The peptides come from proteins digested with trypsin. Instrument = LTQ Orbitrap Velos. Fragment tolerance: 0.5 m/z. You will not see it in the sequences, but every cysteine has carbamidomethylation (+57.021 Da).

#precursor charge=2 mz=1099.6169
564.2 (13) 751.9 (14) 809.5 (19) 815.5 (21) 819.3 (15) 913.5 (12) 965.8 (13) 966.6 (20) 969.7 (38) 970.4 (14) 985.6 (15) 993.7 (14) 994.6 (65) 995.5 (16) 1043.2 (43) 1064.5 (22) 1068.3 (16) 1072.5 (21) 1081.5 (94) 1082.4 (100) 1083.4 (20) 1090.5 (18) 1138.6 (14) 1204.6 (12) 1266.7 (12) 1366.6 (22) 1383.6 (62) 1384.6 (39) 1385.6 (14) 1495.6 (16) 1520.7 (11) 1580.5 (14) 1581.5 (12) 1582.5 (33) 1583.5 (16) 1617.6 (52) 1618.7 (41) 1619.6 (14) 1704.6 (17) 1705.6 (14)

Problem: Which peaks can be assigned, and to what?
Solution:
751.9  y13-H2O++
809.5  y14++
815.5  b8
819.3  y7
965.8  y17++
985.6  y18-H2O++
994.6  y18++
1043.2  y19++
1090.5  precursor-H2O++
1138.6  b11
1266.7  b12
1366.6  y12-NH3
1383.6  y12
1384.6  y12 isotope
1520.7  y13
1617.6  y14
1618.7  y14 isotope
1704.6  y15
1705.6  y15 isotope

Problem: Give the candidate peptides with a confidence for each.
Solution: {"IPGLLSPHPLLQLSYTATDR[Label:13C(6)]": "99%"}

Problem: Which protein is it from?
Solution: Fatty acid synthase (FASN, P49327), residues 1256 to 1275.

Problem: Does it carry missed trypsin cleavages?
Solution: None present.